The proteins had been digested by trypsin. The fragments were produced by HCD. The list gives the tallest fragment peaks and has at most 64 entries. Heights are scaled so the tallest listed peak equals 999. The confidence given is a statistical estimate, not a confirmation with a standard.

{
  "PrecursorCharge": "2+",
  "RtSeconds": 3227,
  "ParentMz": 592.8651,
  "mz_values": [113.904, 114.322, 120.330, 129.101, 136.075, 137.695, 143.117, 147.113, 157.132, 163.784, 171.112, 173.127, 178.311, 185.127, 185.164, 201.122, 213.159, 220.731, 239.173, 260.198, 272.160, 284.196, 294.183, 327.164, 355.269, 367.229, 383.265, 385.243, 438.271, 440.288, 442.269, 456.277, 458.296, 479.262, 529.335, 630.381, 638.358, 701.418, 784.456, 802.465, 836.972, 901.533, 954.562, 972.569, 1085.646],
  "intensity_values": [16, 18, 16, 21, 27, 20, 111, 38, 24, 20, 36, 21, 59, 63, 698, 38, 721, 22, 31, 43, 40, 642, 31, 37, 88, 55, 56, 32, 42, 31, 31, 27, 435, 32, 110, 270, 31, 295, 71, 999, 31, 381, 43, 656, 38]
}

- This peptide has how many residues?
  Residue count: 12.

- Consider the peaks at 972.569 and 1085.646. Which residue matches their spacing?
  Observed difference: 113.077. Matching residue: leucine or isoleucine (L/I). Residue mass: 113.084.

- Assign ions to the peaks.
  y1 +K = 147.113; y2 +L = 260.198; y4 +PT = 458.296; y5 +A = 529.335; y6 +T = 630.381; y7 +A = 701.418; y8 +T = 802.465; y9 +V = 901.533; y10 +A = 972.569; y11 +L = 1085.646; b2 +VL = 213.159; b3 +A = 284.196; b4 +V = 383.265; y1-H2O = 129.101; y4-H2O = 440.288; y8-H2O = 784.456; y9-H2O++ = 442.269; y10-H2O = 954.562; a2 = 185.164; a4 = 355.269; internal-AV-CO = 143.117; internal-LA-CO = 157.132; internal-AV = 171.112; internal-VT-CO = 173.127; internal-LA = 185.127; internal-VT = 201.122; internal-AVT = 272.160; internal-LAVT = 385.243

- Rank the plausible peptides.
  VLAVTATAPTLK
Posterior probability: 99%

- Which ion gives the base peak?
  m/z 802.465, ion y8, the last 8 residues (TATAPTLK), charge 1+.

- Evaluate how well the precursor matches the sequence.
  The calculated m/z is 592.8661, so the error is -1.7 ppm.

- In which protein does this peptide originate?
  RHTO0S08e04764g1_1 (RHTO0S_08e04764g, A0A061B764, Rhodotorula toruloides), residues 395 to 406 (not unique: other genes encoding it, 2).